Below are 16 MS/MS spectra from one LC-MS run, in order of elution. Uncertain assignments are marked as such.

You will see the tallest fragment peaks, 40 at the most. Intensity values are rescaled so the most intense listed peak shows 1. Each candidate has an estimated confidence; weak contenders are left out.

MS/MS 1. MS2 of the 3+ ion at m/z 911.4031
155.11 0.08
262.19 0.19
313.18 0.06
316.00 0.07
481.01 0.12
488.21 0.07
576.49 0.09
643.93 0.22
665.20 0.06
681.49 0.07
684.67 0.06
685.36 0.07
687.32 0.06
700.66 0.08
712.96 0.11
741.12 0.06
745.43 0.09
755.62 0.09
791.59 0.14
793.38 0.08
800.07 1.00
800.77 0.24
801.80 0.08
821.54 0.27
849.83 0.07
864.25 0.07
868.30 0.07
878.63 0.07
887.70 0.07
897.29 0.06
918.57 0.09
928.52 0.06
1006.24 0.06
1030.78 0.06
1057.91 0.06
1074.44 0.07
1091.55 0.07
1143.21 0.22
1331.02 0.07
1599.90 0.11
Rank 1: [Carbamyl]-AGEM[Oxidation]GGGSGNTGVPGASPAAEGNKNQDSR
Match confidence: 30%
Next best: something else (70%)
Fragment annotation: 262.19 y2, 918.57 y8, 643.93 y12++, 687.32 y13++, 800.07 y16++, 849.83 y17++, 928.52 y19++, 1143.21 y25++, 745.43 b9-H2O

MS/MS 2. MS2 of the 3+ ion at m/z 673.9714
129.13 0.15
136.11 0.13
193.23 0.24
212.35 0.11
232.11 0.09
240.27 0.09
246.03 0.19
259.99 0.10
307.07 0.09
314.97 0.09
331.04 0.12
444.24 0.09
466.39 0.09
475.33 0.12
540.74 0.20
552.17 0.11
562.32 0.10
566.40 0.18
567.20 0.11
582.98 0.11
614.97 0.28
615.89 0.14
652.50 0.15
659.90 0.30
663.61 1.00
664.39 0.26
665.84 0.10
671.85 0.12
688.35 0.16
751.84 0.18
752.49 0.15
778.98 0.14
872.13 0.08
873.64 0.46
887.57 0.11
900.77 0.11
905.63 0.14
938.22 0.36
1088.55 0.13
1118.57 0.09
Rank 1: GYMNNDPPPELN[Deamidated]DEASKK
Match confidence: 80%
Next best: something else (20%)
Fragment annotation: 562.32 y5, 905.63 y8, 566.40 y10++, 663.61 y12++, 900.77 y16++, 873.64 b16++, 129.13 y1-H2O, 193.23 a2, 552.17 a5, 614.97 y11++ or b11++, 136.11 Imm-Y

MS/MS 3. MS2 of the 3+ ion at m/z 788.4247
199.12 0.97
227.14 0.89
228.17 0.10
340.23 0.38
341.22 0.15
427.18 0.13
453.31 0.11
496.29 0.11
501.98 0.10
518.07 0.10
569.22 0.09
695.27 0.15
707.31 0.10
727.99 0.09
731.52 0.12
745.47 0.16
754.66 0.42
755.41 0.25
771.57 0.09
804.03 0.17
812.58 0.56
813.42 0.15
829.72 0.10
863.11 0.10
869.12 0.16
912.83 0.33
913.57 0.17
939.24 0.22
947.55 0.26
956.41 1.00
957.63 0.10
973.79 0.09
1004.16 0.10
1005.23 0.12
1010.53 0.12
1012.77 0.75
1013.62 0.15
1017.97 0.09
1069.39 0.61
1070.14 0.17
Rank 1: IIIISSINGQKGQ[Deamidated]AGQTNYSAAK
Match confidence: 35%
Next best: IIIISSINGQ[Deamidated]KGQAGQTNYSAAK (30%); IIIISSIN[Deamidated]GQKGQAGQTNYSAAK (20%); something else (15%)
These differ only in where the modification sits.
Fragment annotation for the first candidate: 939.24 y9, 1010.53 y10, 755.41 y15++, 812.58 y16++, 869.12 y17++, 956.41 y19++, 1012.77 y20++, 1069.39 y21++, 227.14 b2, 340.23 b3, 453.31 b4, 199.12 a2, 912.83 y18++ or b18++

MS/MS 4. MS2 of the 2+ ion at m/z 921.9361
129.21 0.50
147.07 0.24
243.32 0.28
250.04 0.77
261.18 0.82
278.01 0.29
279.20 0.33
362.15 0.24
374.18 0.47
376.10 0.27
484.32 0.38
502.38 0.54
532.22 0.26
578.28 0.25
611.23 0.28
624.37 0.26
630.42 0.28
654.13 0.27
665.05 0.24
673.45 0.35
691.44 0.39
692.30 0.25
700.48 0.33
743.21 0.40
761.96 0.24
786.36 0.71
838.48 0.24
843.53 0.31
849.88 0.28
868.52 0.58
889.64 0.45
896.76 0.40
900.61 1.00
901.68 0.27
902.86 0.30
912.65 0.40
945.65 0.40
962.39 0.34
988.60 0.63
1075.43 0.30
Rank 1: NYDSNNFSDLK[Carbamyl]QINK
Match confidence: 80%
Next best: [Carbamyl]-NYDSNNFSDLKQINK (10%)
These differ only in where the modification sits.
Fragment annotation for the first candidate: 147.07 y1, 261.18 y2, 374.18 y3, 502.38 y4, 673.45 y5, 786.36 y6, 988.60 y8, 278.01 b2, 129.21 y1-H2O, 484.32 y4-H2O, 376.10 b3-NH3, 838.48 b7-NH3, 250.04 a2, 912.65 prec-H2O++

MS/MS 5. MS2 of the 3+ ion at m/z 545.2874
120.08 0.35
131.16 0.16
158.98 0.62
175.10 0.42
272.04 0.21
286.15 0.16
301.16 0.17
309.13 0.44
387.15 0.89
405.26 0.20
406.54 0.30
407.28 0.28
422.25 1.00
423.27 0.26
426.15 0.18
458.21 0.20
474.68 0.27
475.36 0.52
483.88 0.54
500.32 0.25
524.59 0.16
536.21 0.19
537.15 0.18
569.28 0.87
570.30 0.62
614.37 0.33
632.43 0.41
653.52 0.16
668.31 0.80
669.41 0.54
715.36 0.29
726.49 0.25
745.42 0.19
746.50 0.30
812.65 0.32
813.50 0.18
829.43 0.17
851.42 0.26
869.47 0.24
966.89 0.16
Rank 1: [Carbamidomethyl]-NHLFVPGPTNIPDR
Match confidence: 75%
Next best: something else (25%)
Fragment annotation: 175.10 y1, 387.15 y3, 500.32 y4, 614.37 y5, 715.36 y6, 406.54 y7++, 869.47 y8, 483.88 y9++, 309.13 b2, 422.25 b3, 569.28 b4, 668.31 b5, 272.04 y2-H2O, 851.42 y8-H2O, 405.26 b3-NH3, 120.08 Imm-F, 423.27 b3 13C

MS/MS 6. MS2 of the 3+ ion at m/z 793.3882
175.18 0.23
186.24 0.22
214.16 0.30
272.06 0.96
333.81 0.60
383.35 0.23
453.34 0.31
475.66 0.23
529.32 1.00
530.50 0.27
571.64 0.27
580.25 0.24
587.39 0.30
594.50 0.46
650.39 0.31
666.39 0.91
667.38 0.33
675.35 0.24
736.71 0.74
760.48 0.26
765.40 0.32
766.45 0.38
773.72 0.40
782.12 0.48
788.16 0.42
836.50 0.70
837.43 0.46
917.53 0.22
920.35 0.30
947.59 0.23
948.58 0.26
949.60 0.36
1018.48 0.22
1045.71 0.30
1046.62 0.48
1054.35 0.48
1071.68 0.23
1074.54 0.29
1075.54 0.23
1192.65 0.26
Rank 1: [Carbamyl]-GHTNSYGEQGIELLAVHAGEPR
Match confidence: 70%
Next best: something else (30%)
Fragment annotation: 175.18 y1, 272.06 y2, 529.32 y5, 666.39 y6, 333.81 y6++, 765.40 y7, 836.50 y8, 949.60 y9, 475.66 y9++, 920.35 y17++, 453.34 b4, 1074.54 b10, 594.50 b11++, 1054.35 b20++, 675.35 a6, 383.35 y7++ or y3-H2O, 760.48 b7 or y21+++, 530.50 y5 13C, 667.38 y6 13C, 837.43 y8 13C, 1075.54 b10 13C

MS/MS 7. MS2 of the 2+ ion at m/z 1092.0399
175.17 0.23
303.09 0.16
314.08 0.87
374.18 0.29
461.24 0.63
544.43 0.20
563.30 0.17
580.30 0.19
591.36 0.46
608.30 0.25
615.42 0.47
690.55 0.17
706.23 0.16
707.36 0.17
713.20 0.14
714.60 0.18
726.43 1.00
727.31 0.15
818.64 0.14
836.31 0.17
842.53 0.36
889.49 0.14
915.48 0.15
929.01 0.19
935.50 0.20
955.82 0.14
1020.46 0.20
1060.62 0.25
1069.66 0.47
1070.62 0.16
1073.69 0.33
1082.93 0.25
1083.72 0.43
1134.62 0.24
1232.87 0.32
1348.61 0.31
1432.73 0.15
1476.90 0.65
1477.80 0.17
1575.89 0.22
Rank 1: [Carbamidomethyl]-AGQFFVGATLNMYPGPKGDR
Match confidence: 65%
Next best: something else (35%)
Fragment annotation: 175.17 y1, 726.43 y7, 889.49 y8, 1020.46 y9, 1134.62 y10, 1348.61 y12, 1476.90 y14, 1575.89 y15, 935.50 y17++, 314.08 b3, 461.24 b4, 608.30 b5, 707.36 b6, 615.42 y11-H2O++, 591.36 b5-NH3, 690.55 b6-NH3, 818.64 b8-NH3, 580.30 a5, 1082.93 prec-H2O++, 727.31 y7 13C, 1477.80 y14 13C

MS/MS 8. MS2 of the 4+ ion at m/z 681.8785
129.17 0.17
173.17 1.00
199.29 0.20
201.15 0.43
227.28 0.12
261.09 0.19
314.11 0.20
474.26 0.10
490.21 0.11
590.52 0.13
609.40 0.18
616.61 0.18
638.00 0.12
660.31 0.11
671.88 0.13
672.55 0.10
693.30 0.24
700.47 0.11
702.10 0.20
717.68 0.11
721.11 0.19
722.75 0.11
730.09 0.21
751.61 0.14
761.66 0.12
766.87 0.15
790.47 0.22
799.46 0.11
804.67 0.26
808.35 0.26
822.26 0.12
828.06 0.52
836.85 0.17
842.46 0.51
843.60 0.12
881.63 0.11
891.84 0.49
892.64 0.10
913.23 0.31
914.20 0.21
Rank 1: unassigned

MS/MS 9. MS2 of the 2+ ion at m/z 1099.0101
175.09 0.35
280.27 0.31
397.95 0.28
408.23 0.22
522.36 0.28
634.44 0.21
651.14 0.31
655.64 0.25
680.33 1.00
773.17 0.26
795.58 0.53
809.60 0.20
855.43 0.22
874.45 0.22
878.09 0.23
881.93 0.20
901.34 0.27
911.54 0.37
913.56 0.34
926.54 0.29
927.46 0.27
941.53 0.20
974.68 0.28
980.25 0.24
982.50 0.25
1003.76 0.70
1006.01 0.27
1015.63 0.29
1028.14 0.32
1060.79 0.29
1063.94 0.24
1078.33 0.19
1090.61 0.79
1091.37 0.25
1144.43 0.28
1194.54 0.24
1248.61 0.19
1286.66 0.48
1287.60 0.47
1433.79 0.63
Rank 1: AAHQGDALFAAAYDN[Deamidated]GYWVR
Match confidence: 98%
Fragment annotation: 175.09 y1, 680.33 y5, 795.58 y6, 1144.43 y9, 1286.66 y11, 1433.79 y12, 809.60 y14++, 1028.14 y18++, 1063.94 y19++, 280.27 b3, 408.23 b4, 651.14 b7, 911.54 b9, 982.50 b10, 634.44 b7-NH3

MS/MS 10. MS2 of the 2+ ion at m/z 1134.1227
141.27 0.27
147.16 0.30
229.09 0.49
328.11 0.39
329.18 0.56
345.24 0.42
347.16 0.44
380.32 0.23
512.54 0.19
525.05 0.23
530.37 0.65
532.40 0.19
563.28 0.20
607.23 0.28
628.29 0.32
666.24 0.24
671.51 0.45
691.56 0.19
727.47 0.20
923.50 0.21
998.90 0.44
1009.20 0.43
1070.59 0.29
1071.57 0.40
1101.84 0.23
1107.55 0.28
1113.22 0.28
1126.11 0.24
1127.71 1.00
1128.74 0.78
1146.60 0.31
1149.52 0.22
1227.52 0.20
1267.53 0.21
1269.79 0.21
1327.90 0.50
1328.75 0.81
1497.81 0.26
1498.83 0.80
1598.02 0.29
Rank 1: [Carbamyl]-GKVTEIVAVSIGPQQAQETLR
Match confidence: 30%
Next best: GK[Carbamyl]VTEIVAVSIGPQQAQETLR (10%); something else (60%)
These differ only in where the modification sits.
Fragment annotation for the first candidate: 1070.59 y9, 1127.71 y10, 1327.90 y12, 1497.81 y14, 229.09 b2, 328.11 b3, 671.51 b6, 923.50 b9-NH3, 530.37 a5, 1126.11 prec-NH3++, 1128.74 y10 13C

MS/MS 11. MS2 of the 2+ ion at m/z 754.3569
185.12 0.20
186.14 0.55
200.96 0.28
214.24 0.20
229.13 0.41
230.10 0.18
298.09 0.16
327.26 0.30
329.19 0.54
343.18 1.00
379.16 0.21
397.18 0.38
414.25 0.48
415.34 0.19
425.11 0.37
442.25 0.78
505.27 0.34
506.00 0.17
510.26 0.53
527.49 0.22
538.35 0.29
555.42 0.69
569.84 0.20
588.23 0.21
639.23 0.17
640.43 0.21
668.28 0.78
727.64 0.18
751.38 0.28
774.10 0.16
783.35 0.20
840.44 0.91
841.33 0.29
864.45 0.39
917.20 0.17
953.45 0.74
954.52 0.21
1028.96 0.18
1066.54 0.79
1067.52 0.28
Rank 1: LDNVLLGN[Deamidated]YHDYA
Match confidence: 98%
Fragment annotation: 505.27 y4, 668.28 y5, 783.35 y6, 953.45 y8, 1066.54 y9, 229.13 b2, 343.18 b3, 442.25 b4, 555.42 b5, 538.35 b5-NH3, 414.25 a4, 640.43 y11++ or a6, 840.44 b8 or y7, 954.52 y8 13C, 1067.52 y9 13C

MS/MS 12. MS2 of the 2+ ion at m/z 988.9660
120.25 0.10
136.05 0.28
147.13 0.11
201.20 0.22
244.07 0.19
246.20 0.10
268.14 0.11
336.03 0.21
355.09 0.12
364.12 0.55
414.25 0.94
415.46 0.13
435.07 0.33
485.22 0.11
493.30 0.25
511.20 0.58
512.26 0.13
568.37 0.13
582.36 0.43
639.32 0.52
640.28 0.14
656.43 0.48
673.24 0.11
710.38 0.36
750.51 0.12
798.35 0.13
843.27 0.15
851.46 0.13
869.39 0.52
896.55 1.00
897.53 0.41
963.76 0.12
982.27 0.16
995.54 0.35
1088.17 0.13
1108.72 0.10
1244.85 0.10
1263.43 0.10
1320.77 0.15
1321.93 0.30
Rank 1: [Formyl]-GDYFGDDALVGEAGPAPAVK
Match confidence: 90%
Fragment annotation: 147.13 y1, 246.20 y2, 414.25 y4, 485.22 y5, 582.36 y6, 639.32 y7, 710.38 y8, 896.55 y10, 995.54 y11, 1108.72 y12, 201.20 b2, 364.12 b3, 511.20 b4, 568.37 b5, 798.35 b7, 869.39 b8, 982.27 b9, 493.30 b4-H2O, 851.46 b8-H2O, 336.03 a3, 120.25 Imm-F, 136.05 Imm-Y, 512.26 b4 13C, 640.28 y7 13C, 897.53 y10 13C

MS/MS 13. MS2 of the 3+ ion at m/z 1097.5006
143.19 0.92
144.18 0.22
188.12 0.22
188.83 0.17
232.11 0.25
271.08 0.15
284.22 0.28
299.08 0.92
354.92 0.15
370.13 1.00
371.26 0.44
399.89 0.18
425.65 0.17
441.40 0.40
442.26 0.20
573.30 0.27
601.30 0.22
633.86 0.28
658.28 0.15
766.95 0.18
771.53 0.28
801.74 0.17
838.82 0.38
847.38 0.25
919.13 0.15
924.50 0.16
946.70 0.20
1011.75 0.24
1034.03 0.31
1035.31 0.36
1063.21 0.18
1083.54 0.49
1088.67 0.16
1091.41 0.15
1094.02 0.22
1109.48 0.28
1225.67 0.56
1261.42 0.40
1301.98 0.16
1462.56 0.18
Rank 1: [Carbamidomethyl]-LQAAC[Carbamidomethyl]GIAPADVMVSTVENTDEDWSFGHGR
Match confidence: 40%
Next best: something else (60%)
Fragment annotation: 232.11 y2, 573.30 y5, 919.13 y16++, 1034.03 y18++, 1083.54 y19++, 299.08 b2, 370.13 b3, 441.40 b4, 601.30 b5, 658.28 b6, 143.19 a1, 271.08 a2, 771.53 b15++ or b7

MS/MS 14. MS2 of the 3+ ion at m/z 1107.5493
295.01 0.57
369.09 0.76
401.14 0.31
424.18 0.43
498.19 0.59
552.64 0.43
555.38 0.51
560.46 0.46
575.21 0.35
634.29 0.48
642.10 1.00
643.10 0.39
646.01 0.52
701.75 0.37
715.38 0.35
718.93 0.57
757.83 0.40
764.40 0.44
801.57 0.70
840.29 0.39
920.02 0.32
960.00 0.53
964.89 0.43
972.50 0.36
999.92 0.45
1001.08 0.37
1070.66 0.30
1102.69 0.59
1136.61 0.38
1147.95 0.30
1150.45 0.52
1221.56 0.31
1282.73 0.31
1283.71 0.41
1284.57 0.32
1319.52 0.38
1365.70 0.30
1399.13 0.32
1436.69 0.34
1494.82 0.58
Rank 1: MYIHTSFPN[Deamidated]NTFALGLDDPGTILWQDKPK
Match confidence: 25%
Next best: MYIHTSFPNN[Deamidated]TFALGLDDPGTILWQDKPK (25%); something else (50%)
These differ only in where the modification sits.
Fragment annotation for the first candidate: 801.57 y6, 401.14 y6++, 1282.73 y11, 1221.56 y22++, 295.01 b2, 1147.95 b21++

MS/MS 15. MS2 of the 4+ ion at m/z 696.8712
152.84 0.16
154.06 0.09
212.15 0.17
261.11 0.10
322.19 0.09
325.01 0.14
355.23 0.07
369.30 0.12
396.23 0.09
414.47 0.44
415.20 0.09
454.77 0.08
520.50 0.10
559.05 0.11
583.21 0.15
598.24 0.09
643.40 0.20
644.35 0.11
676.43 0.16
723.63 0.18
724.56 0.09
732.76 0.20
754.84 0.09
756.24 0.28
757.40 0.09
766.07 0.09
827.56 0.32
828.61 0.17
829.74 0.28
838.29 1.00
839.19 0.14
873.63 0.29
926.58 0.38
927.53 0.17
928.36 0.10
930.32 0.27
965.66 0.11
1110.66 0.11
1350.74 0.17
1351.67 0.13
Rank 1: HGFTSLLAVIAPNLPC[Carbamidomethyl]KPN[Deamidated]TLMFNK
Match confidence: 60%
Next best: HGFTSLLAVIAPNLPC[Carbamidomethyl]KPNTLMFN[Deamidated]K (15%); something else (25%)
These differ only in where the modification sits.
Fragment annotation for the first candidate: 261.11 y2, 965.66 y8, 1350.74 y11, 732.76 y12++, 838.29 y14++, 559.05 y14+++, 873.63 y15++, 930.32 y16++, 643.40 b6, 322.19 b6++, 827.56 b8, 414.47 b8++, 926.58 b9, 520.50 b10++, 1110.66 b11, 723.63 y12-H2O++, 454.77 b9-H2O++, 644.35 b6 13C, 828.61 b8 13C, 927.53 b9 13C, 1351.67 y11 13C

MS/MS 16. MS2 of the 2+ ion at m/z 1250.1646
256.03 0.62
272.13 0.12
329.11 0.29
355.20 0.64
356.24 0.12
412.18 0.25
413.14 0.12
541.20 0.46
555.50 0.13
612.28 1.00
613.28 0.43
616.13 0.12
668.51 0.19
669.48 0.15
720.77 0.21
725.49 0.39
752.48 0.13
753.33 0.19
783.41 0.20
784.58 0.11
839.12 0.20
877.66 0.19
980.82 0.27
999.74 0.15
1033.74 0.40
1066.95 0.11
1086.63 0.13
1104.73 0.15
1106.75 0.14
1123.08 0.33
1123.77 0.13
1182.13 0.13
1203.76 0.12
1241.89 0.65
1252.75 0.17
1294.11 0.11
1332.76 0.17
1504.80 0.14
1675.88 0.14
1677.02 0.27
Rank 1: [Formyl]-VQVGEALVGDGNEVAHIDLIIGPR
Match confidence: 90%
Fragment annotation: 272.13 y2, 329.11 y3, 555.50 y5, 668.51 y6, 783.41 y7, 1033.74 y9, 1104.73 y10, 1203.76 y11, 1332.76 y12, 752.48 y14++, 1675.88 y16, 1123.08 y22++, 256.03 b2, 355.20 b3, 412.18 b4, 541.20 b5, 612.28 b6, 725.49 b7, 1086.63 y10-H2O, 356.24 b3 13C, 613.28 b6 13C, 784.58 y7 13C

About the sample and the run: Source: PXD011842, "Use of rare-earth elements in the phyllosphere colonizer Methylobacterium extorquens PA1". The sample material stems from Methylorubrum extorquens PA1. Conditions of this sample: strain: PA1; material: bacterial cells. Digestion protease: trypsin. MS instrument: Orbitrap Fusion | fragmentation: HCD. MS2 resolution: low (0.5 m/z tolerance).